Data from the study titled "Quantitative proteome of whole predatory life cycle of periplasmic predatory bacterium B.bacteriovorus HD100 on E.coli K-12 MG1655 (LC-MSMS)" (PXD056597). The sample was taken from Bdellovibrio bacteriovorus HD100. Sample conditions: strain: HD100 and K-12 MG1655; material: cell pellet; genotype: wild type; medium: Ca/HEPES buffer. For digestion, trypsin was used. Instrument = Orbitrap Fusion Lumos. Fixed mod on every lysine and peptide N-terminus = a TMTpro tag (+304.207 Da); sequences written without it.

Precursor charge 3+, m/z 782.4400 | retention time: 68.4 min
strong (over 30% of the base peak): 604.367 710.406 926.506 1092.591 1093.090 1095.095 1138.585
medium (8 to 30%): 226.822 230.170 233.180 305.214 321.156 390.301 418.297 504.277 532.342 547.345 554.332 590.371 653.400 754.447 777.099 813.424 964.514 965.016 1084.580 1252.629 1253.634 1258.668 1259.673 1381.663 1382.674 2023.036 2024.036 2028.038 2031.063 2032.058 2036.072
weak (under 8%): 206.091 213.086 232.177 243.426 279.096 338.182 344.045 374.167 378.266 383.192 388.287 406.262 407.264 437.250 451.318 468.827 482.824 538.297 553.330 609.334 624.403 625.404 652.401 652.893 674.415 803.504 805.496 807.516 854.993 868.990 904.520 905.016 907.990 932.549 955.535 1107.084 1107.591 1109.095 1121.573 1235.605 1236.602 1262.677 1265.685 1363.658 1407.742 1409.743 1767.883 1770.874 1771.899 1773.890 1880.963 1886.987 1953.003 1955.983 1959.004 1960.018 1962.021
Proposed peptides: {"LNKENPDIGFATVYR": "very high"}
Elemental formula: C94[13C]14H171N23[15N]4O30 | Monoisotopic mass: 2344.3036 Da | Error: -2.3 ppm | Matched intensity: 39% | Cleavages seen: 12 of 14 | Source protein: Ferric uptake regulation protein (fur, Q6MKF0) | Precursor neutral mass: 2344.298 Da | Order taken from the database: G9-F10, Y14-R15
Ion assignments: {"305.214": "whole tag", "321.156": "y2-NH3", "338.182": "y2", "383.192": "int(PDIG)", "390.301": "a1", "418.297": "b1", "437.250": "y3", "482.824": "b3++", "532.342": "b2", "538.297": "y4", "547.345": "b4++", "604.367": "b5++", "609.334": "y5", "652.893": "b6++", "710.406": "b7++", "813.424": "y7", "868.990": "b10++", "926.506": "y8", "964.514": "y14++", "965.016": "y14++ isotope", "1138.585": "y10", "1235.605": "y11-NH3", "1236.602": "y11-NH3 isotope", "1252.629": "y11", "1253.634": "y11 isotope", "1363.658": "y12-H2O", "1381.663": "y12", "1382.674": "y12 isotope"}